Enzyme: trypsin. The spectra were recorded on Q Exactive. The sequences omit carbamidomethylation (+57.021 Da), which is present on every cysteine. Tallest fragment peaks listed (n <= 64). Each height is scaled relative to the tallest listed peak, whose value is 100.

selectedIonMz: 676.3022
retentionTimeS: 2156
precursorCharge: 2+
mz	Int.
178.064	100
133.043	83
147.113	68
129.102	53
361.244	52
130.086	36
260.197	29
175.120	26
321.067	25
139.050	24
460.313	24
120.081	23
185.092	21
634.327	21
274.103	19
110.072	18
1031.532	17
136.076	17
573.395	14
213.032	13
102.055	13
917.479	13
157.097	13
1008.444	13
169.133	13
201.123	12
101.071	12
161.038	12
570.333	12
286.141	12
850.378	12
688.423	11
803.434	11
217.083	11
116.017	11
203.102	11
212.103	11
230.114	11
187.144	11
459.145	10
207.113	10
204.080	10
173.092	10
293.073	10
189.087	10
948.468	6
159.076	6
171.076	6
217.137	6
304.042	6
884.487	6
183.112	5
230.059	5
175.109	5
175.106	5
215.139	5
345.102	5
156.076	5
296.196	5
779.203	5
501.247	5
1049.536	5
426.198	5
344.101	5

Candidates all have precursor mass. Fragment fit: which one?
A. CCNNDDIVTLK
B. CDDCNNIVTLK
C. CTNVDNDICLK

Pick A, CCNNDDIVTLK.

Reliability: 0.99
Matched peaks:
- y1-18, 129.102
- y1-17, 130.086
- a1, 133.043
- y1, 147.113
- y2, 260.197
- a2, 293.073
- b2, 321.067
- internal-NDD, 345.102
- y3, 361.244
- internal-NNDD, 459.145
- y4, 460.313
- y5, 573.395
- y6, 688.423
- b6, 779.203
- y8, 917.479
- y9, 1031.532